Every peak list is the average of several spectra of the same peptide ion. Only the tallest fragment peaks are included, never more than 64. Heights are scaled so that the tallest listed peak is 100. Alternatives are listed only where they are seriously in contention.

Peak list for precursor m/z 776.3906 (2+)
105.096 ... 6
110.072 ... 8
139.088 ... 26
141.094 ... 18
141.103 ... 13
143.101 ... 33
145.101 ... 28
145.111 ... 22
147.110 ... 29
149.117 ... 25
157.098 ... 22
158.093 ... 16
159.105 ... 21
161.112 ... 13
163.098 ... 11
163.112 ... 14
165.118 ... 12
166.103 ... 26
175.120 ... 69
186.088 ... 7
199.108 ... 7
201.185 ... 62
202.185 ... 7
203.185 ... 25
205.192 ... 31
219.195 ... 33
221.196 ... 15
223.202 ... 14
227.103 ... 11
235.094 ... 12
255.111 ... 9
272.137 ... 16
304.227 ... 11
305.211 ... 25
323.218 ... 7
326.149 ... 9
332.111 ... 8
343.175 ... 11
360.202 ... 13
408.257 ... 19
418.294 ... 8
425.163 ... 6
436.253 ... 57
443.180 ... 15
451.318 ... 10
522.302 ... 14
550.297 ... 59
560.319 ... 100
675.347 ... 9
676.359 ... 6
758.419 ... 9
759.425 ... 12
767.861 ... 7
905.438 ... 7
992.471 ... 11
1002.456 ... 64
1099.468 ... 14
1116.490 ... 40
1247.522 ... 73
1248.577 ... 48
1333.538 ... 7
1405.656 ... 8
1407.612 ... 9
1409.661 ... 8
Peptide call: [+304.2054]-MNPETDSIANR
Confidence in the match: near certain
Modifications: an iTRAQ 8-plex tag on the N-terminus
Molecular formula: C56[13C]7H106N19[15N]O23S
Monoisotopic mass: 1550.7666 Da
Share of listed intensity explained: 33%
Backbone bonds with an ion: 7 of 10
Order not shown by the fragments: E4-T5, S7-I8, A9-N10
What each peak is: 158.09 y1-NH3, 175.12 y1, 272.14 y2-NH3, 305.21 tag ion, 343.18 y3-NH3, 360.20 y3, 408.26 a1, 436.25 b1, 443.18 PETD internal, 522.30 a2, 550.30 b2, 560.32 y5, 675.35 y6, 676.36 y6 13C, 905.44 y8, 992.47 b6

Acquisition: Sample species: Escherichia coli. How were the ions fragmented? By HCD.